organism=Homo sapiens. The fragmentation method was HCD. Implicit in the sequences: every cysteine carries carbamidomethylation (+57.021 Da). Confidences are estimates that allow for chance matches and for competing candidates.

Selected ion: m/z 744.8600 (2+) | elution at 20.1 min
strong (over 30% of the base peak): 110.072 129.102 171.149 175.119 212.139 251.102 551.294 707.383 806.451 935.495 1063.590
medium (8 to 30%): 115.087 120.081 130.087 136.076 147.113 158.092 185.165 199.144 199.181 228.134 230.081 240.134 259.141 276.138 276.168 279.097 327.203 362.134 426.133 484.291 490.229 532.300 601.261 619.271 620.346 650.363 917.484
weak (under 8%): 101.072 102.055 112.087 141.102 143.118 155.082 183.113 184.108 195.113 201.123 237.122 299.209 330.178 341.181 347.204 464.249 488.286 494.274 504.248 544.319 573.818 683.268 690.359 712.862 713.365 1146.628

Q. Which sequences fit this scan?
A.
  DYM(+15.99)KEVGVGFATR, 0.99

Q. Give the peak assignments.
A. y7 = 707.383 | y8 = 806.451 | y9 = 935.495 | a2 = 251.102 | y1 = 175.119 | y5 = 551.294 | y10 = 1063.590 | imm. F = 120.081 | b2 = 279.097 | M(+15.99)K internal = 276.138 | imm. Y = 136.076 | b5-CH4SO = 619.271 | b3 = 426.133 | b3-CH4SO = 362.134 | y6 = 650.363 | y9-H2O = 917.484 | b4-CH4SO = 490.229 | y1-NH3 = 158.092 | y2-NH3 = 259.141 | y10++ = 532.300 | y2 = 276.168 | y3 = 347.204 | prec-CH4SO++ iso1 = 713.365 | prec-CH4SO++ = 712.862 | y11-CH4SO = 1146.628 | b5 = 683.268 | y7-NH3 = 690.359 | M(+15.99)KEV internal = 504.248 | imm. R-NH3 = 112.087 | y4 = 494.274 | imm. E = 102.055 | y3-NH3 = 330.178

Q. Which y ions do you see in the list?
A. y1, y2, y3, y4, y5, y6, y7, y8, y9 and y10.

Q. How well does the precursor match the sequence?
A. Compared with the calculated m/z (744.8612), the error amounts to -1.6 ppm.